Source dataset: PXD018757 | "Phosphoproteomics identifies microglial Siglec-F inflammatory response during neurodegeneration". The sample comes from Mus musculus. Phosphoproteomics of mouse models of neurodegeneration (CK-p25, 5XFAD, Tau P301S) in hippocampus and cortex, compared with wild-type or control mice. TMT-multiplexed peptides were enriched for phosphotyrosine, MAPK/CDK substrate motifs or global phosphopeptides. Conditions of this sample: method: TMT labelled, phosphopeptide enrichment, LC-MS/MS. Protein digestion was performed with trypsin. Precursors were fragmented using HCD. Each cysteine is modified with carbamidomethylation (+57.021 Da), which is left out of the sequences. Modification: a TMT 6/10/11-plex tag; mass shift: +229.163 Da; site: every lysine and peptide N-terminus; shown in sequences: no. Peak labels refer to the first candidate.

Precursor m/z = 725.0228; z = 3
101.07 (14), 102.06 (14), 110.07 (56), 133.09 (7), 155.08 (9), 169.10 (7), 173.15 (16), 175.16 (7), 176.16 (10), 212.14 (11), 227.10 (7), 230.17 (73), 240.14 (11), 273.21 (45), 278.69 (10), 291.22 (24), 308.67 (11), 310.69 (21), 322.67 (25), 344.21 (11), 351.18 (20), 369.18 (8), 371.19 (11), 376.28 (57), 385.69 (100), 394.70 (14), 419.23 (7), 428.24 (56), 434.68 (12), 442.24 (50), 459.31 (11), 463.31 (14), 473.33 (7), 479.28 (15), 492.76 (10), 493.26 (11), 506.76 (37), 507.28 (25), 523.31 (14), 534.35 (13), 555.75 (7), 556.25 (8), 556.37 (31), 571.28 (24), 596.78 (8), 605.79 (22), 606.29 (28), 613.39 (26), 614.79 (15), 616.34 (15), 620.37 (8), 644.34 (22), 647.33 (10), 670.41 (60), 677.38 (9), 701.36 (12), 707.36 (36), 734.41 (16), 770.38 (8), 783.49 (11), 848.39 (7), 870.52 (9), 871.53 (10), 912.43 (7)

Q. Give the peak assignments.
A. y1 at 376.28; y2 at 523.31; y3 at 620.37; y3^2 at 310.69; y4 at 677.38; y5 at 734.41; b2 at 344.21; b3 at 507.28; b4 at 644.34; b4^2 at 322.67; b5 at 701.36; b5^2 at 351.18; b6^2 at 434.68; b8^2 at 555.75; y2-64 at 459.31; y3-64 at 556.37; y3-64^2 at 278.69; y4-64 at 613.39; y5-64 at 670.41; y6-64 at 783.49; y7-64 at 870.52; b6-98 at 770.38; b6-98^2 at 385.69; b7-98^2 at 442.24; b8-98^2 at 506.76; b9-98^2 at 571.28; b10-98^2 at 614.79; a3 at 479.28; a4 at 616.34; internal-GP at 155.08; imm E at 102.06; imm H at 110.07; whole tag at 230.17; b8^2 isotope at 556.25; y7-64 isotope at 871.53

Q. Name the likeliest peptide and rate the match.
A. GGYHGS[+79.9663]LEESLGGPM[+15.9949]K
Probability correct: 99%